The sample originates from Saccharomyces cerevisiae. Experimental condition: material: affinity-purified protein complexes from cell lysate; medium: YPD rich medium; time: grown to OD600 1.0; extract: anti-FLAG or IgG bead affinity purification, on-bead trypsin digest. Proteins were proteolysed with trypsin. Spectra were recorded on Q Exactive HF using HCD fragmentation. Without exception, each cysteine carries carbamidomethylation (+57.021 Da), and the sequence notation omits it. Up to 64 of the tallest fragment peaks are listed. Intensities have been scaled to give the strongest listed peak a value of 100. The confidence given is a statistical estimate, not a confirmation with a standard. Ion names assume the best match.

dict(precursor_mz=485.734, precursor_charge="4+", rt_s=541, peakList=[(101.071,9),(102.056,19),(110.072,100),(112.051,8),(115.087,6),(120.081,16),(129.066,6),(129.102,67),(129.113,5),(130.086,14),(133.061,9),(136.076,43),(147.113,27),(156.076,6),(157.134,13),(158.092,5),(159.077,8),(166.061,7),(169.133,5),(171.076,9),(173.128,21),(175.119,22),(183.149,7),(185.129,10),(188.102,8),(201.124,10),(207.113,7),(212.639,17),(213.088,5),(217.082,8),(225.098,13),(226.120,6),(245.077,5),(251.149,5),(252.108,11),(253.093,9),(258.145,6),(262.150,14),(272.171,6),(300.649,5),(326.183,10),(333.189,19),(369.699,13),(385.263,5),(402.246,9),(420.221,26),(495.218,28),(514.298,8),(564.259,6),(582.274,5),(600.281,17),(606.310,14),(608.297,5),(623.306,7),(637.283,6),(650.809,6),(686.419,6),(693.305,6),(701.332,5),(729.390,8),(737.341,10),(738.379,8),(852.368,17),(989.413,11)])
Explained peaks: 175.119 -> y1, 262.150 -> y2, 333.189 -> y3, 420.221 -> y4, 608.297 -> y6, 737.341 -> y7, 852.368 -> y8, 989.413 -> y9, 495.218 -> y9^2+, 600.281 -> y11^2+, 650.809 -> y12^2+, 158.092 -> y1-NH3, 701.332 -> b13-H2O^2+, 188.102 -> a2, 102.056 -> imm. E, 110.072 -> imm. H, 129.113 -> imm. R
Best candidate: NTSHSITPIHDESTSASR (0.99)
Modified residues: none
Elemental formula: C78H126N26O32
Calculated mass: 1938.9031 Da
Bonds covered: 10 of 17
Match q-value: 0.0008
Organism: Saccharomyces cerevisiae
Precursor neutral mass: 1938.907 Da